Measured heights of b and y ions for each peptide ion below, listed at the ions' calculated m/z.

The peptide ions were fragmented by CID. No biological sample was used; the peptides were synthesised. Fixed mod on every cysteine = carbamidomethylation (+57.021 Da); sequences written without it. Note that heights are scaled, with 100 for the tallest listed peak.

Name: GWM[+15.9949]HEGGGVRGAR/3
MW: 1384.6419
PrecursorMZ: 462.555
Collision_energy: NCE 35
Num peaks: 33
152.092 1 y3++
175.119 2 y1
230.143 1 y4++
244.108 23 b2
246.156 1 y2
279.677 1 y5++
303.178 2 y3
308.188 2 y6++
329.126 1 b5++
336.699 3 y7++
357.637 1 b6++
365.209 40 y8++
391.143 8 b3
414.658 5 b8++
429.731 49 y9++
459.279 1 y4
464.193 1 b9++
498.260 87 y10++
528.202 4 b4
542.243 3 b10++
558.347 4 y5
570.754 2 b11++
571.778 100 y11++
606.272 4 b12++
615.369 3 y6
657.245 9 b5
672.390 1 y7
714.266 1 b6
729.411 1 y8
771.288 1 b7
828.309 1 b8
858.454 1 y9
927.378 1 b9

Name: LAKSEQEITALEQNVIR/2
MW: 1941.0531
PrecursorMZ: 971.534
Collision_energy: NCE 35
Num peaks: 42
288.203 2 y2
313.223 1 b3
387.271 10 y3
400.255 10 b4
450.245 2 b8++
500.769 7 b9++
501.314 11 y4
522.296 2 y9++
529.298 10 b5
536.288 7 b10++
629.373 30 y5
643.359 3 y11++
657.351 14 b12++
657.357 14 b6
707.388 1 y12++
721.380 4 b13++
758.416 63 y6
778.402 2 b14++
786.399 21 b7
815.426 5 y14++
827.936 8 b15++
871.500 77 y7
879.473 64 y15++
884.478 4 b16++
899.483 61 b8
914.992 54 y16++
942.537 63 y8
1000.531 28 b9
1043.584 100 y9
1071.568 29 b10
1156.668 54 y10
1184.652 28 b11
1285.711 31 y11
1313.695 22 b12
1413.770 25 y12
1441.753 6 b13
1542.812 12 y13
1555.796 4 b14
1629.844 35 y14
1654.865 8 b15
1767.949 9 b16
1828.976 1 y16

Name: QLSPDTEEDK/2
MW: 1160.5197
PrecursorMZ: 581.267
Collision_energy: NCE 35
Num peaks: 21
242.150 10 b2
262.140 7 y2
311.140 2 y5++
329.182 5 b3
368.653 1 y6++
391.182 7 y3
417.180 100 y7++
426.235 1 b4
460.696 50 y8++
517.238 2 y9++
520.225 16 y4
541.262 4 b5
621.273 13 y5
642.309 1 b6
736.300 10 y6
771.352 1 b7
833.352 54 y7
900.395 2 b8
920.384 38 y8
1015.421 2 b9
1033.468 1 y9

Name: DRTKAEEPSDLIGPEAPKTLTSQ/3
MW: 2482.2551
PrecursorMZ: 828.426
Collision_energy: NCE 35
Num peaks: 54
234.108 1 y2
251.143 1 b4++
272.135 2 b2
335.156 1 y3
339.195 1 y6++
351.182 2 b6++
373.183 2 b3
415.704 3 b7++
423.240 2 y8++
448.240 2 y4
464.230 3 b8++
501.278 4 b4
536.288 17 y10++
549.288 3 y5
564.798 5 y11++
565.260 14 b10++
572.315 4 b5
621.802 17 b11++
677.383 9 y6
678.344 53 b12++
701.358 10 b6
706.854 30 b13++
735.396 11 y14++
755.381 100 b14++
774.436 63 y7
819.902 38 b15++
830.400 2 b7
845.473 11 y8
855.421 31 b16++
927.453 8 b8
956.481 4 y18++
974.515 10 y9
992.000 7 y19++
1014.485 5 b9
1018.518 6 b19++
1071.568 33 y10
1075.060 21 b20++
1106.571 3 y21++
1125.584 28 b21++
1128.589 47 y11
1129.512 44 b10
1169.100 50 b22++
1184.621 7 y22++
1241.674 5 y12
1242.596 14 b11
1354.758 3 y13
1355.680 12 b12
1412.702 11 b13
1469.785 1 y14
1509.754 7 b14
1556.817 1 y15
1638.797 1 b15
1653.869 1 y16
1709.834 1 b16

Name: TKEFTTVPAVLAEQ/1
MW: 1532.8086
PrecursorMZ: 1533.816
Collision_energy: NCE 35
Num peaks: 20
460.240 1 y4
506.261 1 b4
559.309 3 y5
607.309 2 b5
630.346 1 y6
708.356 3 b6
727.398 100 y7
807.425 47 b7
826.467 8 y8
904.477 2 b8
927.515 3 y9
975.515 11 b9
1028.562 2 y10
1074.583 54 b10
1175.631 2 y11
1187.667 51 b11
1258.704 42 b12
1304.673 2 y12
1387.747 98 b13
1432.768 1 y13

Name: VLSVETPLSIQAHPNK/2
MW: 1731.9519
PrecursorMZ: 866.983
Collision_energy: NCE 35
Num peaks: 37
261.156 1 y2
300.192 2 b3
358.208 15 y3
399.260 3 b4
447.743 1 y8++
495.267 5 y4
504.285 1 y9++
528.303 2 b5
552.812 6 y10++
566.305 6 y5
603.336 7 y11++
629.350 3 b6
667.857 6 y12++
688.383 1 b13++
694.363 10 y6
717.391 10 y13++
726.403 1 b7
736.909 1 b14++
760.907 33 y14++
793.930 1 b15++
807.447 8 y7
817.449 3 y15++
839.487 3 b8
894.479 13 y8
926.519 1 b9
1007.563 4 y9
1039.603 1 b10
1104.616 100 y10
1167.662 1 b11
1205.664 35 y11
1238.699 2 b12
1334.706 18 y12
1375.758 21 b13
1433.775 2 y13
1472.811 1 b14
1520.807 4 y14
1586.854 1 b15

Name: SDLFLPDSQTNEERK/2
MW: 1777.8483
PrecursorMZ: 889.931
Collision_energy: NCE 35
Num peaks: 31
303.214 2 y2
316.150 8 b3
432.257 3 y3
463.219 12 b4
496.244 3 y8++
561.299 1 y4
576.303 12 b5
602.284 17 y10++
658.826 13 y11++
673.356 1 b6
675.342 2 y5
732.360 8 y12++
776.390 6 y6
788.902 37 y13++
816.879 1 b14++
846.415 1 y14++
875.415 1 b8
904.448 2 y7
991.480 26 y8
1003.473 1 b9
1104.521 1 b10
1106.507 4 y9
1203.560 100 y10
1218.564 1 b11
1316.644 10 y11
1347.606 1 b12
1463.713 1 y12
1476.649 1 b13
1576.797 1 y13
1632.750 1 b14
1691.823 1 y14

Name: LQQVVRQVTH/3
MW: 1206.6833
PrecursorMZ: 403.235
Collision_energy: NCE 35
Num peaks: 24
129.066 1 y2++
156.077 4 y1
242.150 13 b2
257.124 2 y2
320.680 3 y5++
356.193 1 y3
362.727 1 b6++
370.208 5 b3
370.214 5 y6++
419.748 6 y7++
426.756 1 b7++
469.277 1 b4
476.290 5 b8++
483.778 100 y8++
484.251 100 y4
526.814 2 b9++
547.807 21 y9++
568.345 1 b5
640.353 1 y5
724.446 1 b6
739.421 1 y6
838.489 1 y7
852.505 1 b7
951.573 1 b8